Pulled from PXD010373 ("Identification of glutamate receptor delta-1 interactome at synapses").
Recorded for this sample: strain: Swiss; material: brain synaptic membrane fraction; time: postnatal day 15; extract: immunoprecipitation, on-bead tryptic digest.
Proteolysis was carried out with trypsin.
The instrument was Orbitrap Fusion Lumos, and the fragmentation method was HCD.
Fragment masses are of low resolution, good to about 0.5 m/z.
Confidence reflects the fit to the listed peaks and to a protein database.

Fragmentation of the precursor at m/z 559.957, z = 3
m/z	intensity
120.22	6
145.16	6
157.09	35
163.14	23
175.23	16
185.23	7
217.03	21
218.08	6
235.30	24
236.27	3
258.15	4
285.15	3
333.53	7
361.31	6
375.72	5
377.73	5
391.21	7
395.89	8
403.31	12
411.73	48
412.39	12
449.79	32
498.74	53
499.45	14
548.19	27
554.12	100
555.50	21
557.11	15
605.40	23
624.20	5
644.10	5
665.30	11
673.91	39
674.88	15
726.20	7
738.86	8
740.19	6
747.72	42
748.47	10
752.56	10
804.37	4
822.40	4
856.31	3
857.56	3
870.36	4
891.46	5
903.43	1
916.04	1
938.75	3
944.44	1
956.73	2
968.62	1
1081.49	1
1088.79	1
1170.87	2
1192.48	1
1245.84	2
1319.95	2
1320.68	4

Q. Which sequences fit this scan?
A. {"AIFHEEEPRHTRR": "very strong, 99%"}

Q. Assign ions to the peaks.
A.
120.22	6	Imm-F
145.16	6	unassigned
157.09	35	a2 or y1-H2O
163.14	23	unassigned
175.23	16	y1
185.23	7	b2
217.03	21	y3 2+
218.08	6	unassigned
235.30	24	b4 2+
236.27	3	unassigned
258.15	4	unassigned
285.15	3	y4 2+
333.53	7	unassigned
361.31	6	unassigned
375.72	5	unassigned
377.73	5	unassigned
391.21	7	unassigned
395.89	8	unassigned
403.31	12	unassigned
411.73	48	y6 2+
412.39	12	unassigned
449.79	32	y10 3+
498.74	53	y11 3+
499.45	14	unassigned
548.19	27	unassigned
554.12	100	prec-H2O 3+
555.50	21	b9 2+
557.11	15	unassigned
605.40	23	y9 2+
624.20	5	unassigned
644.10	5	unassigned
665.30	11	unassigned
673.91	39	y10 2+
674.88	15	unassigned
726.20	7	unassigned
738.86	8	y11-NH3 2+ or y11-H2O 2+
740.19	6	unassigned
747.72	42	y11 2+
748.47	10	unassigned
752.56	10	b12 2+
804.37	4	unassigned
822.40	4	y6
856.31	3	b7
857.56	3	unassigned
870.36	4	unassigned
891.46	5	unassigned
903.43	1	unassigned
916.04	1	unassigned
938.75	3	unassigned
944.44	1	unassigned
956.73	2	unassigned
968.62	1	unassigned
1081.49	1	unassigned
1088.79	1	unassigned
1170.87	2	unassigned
1192.48	1	unassigned
1245.84	2	unassigned
1319.95	2	unassigned
1320.68	4	unassigned

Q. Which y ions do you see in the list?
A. y1, y3, y4, y6, y9, y10 and y11.

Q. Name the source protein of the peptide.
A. AP-3 complex subunit delta-1 (Ap3d1, O54774), residues 643 to 655.